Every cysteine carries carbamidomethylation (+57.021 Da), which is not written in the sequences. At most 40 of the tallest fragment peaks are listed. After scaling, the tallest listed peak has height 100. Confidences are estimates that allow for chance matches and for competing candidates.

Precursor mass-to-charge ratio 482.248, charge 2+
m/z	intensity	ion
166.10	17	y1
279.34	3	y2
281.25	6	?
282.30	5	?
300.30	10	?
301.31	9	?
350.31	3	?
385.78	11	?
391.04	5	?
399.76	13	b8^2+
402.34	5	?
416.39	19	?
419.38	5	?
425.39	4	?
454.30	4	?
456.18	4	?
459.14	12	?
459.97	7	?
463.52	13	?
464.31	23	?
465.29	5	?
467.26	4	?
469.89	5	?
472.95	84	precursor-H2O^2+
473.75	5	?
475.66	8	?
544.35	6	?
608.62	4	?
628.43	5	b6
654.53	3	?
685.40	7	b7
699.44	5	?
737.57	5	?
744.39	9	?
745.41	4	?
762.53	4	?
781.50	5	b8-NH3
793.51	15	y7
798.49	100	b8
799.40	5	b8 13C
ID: AVARDDGLF
Confidence: confident
Lower-ranked matches: none in contention
Mods: none; Elemental formula: C42H66N12O14; Bond coverage: 4 of 8; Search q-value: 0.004; Source protein: Transgelin-2 (TAGLN2, P37802); Species: Homo sapiens

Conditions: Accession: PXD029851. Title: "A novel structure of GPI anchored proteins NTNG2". In terms of species, the sample is from Homo sapiens. Sample details: strain: Expi293F; material: purified protein from PI-PLC-released cell supernatant; genotype: transient expression of HA-NTNG2; extract: HA affinity purification, in-gel chymotrypsin digest. Proteins were cut into peptides with chymotrypsin. Source instrument: LTQ Orbitrap Velos. The fragment scans are low resolution (about ±0.5 m/z).